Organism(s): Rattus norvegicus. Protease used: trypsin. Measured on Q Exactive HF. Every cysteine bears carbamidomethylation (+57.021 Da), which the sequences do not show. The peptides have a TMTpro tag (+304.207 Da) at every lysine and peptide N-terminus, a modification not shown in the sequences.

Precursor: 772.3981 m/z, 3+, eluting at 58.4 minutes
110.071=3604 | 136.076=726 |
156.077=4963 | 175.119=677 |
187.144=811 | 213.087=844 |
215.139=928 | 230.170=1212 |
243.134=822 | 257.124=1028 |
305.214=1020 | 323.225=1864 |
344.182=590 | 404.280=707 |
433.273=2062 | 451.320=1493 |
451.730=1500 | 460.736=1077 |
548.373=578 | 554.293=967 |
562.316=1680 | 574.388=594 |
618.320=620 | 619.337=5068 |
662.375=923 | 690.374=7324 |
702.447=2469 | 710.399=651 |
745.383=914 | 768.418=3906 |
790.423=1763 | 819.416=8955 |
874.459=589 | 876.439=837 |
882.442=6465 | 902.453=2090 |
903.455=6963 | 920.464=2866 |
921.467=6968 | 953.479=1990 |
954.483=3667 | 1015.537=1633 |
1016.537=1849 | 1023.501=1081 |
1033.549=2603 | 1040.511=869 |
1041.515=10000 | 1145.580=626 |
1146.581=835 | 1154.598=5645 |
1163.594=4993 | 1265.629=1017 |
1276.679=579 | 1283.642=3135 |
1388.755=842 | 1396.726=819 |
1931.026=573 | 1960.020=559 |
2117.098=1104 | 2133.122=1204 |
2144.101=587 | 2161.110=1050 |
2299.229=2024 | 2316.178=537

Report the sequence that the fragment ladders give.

The neutral mass is 2314.172 Da for the 3+ precursor at m/z 772.3981.

From the C-terminus, the y series, with water plus one proton (19.018) as its origin:
y1 156.077: +137.059 = H
y2 257.124: +101.047 = T
y 554.293: +297.169 = a stretch that the mass alone does not identify
y 710.399: +156.106 = R
y 882.442: +172.043 = a gap (could be D + G, in either order)
y 953.479: +71.037 = A
y 1040.511: +87.032 = S
From the final y ion to the whole peptide (MH+): 1274.67 = a stretch that the mass alone does not identify

b series read N-terminus first; origin at a proton (1.007):
b1 433.273: +432.266 = Q with the terminal +304.21
b2 562.316: +129.043 = E
b3 619.337: +57.021 = G
b4 690.374: +71.037 = A
b5 819.416: +129.042 = E
b6 920.464: +101.048 = T
b7 1033.549: +113.085 = L/I

The complement of y 1040.511 lies 242.13 from b 1033.549: a gap (could be E + L/I, in either order)

These singly charged ions give only part of the sequence: QEGAETL<gap 242.13>SA<gap 172.043>R<gap 297.169>TH. L stands for leucine or isoleucine, which have the same mass.

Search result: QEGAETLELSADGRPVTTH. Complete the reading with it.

Gap 242.13 -> EL (242.127)
Gap 172.043 -> DG (172.048)
Gap 297.169 -> PVT (297.169)
Peptide mass: 2314.173 Da (calculated).

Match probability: 99%
Fragment annotation:
y_1: 156.077
y_2: 257.124
y_5: 554.293
y_6: 710.399
y_8: 882.442
y_9: 953.479
y_10: 1040.511
b_1: 433.273
b_2: 562.316
b_3: 619.337
b_4: 690.374
b_5: 819.416
b_6: 920.464
b_7: 1033.549
b_6-H2O: 902.453
b_7-H2O: 1015.537
b_15-NH3++: 921.467
a_4: 662.375
internal TL-CO: 187.144
internal TL: 215.139
internal LE: 243.134
internal ETL: 344.182
imm(H): 110.071
intact tag: 305.214
b_7-H2O iso1: 1016.537